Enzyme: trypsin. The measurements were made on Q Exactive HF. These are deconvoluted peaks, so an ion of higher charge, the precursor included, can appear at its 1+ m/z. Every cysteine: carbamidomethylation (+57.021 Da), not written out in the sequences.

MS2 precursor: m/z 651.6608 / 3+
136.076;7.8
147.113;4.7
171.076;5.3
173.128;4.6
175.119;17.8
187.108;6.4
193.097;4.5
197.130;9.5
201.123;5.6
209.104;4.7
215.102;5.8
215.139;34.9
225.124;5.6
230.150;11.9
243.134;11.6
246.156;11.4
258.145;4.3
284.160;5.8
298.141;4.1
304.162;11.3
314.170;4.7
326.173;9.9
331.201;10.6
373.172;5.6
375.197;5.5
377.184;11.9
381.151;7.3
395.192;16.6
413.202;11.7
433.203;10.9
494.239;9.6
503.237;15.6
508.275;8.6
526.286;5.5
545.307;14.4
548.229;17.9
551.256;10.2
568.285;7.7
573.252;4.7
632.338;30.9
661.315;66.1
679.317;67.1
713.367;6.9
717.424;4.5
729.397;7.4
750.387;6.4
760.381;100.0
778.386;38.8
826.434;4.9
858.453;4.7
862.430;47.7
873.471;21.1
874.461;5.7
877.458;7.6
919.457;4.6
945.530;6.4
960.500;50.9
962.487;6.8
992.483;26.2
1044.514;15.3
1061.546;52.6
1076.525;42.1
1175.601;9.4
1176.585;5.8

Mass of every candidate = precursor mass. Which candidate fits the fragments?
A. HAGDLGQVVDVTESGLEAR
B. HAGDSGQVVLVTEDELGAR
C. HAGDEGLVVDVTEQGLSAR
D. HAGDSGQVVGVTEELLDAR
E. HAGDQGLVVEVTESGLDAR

A, peptide HAGDLGQVVDVTESGLEAR.

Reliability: secure, 99%
Identified fragments:
b8-H2O 760.381
b7 679.317
b13 2+ 661.315
y8 862.430
y10 1076.525
b8 778.386
int. LE-CO 215.139
y6 632.338
b10 992.483
y1 175.119
y5 545.307
int. LE 243.134
y2 246.156
b6 551.256
b5 494.239
y11 1175.601
b9 877.458
b4 381.151
int. VD-CO 187.108
a8 750.387
int. VD 215.102
int. VT 201.123
int. LE-H2O 225.124
y3 375.197
int. VVD 314.170
b2 209.104
int. VT-CO 173.128
int. SGL 258.145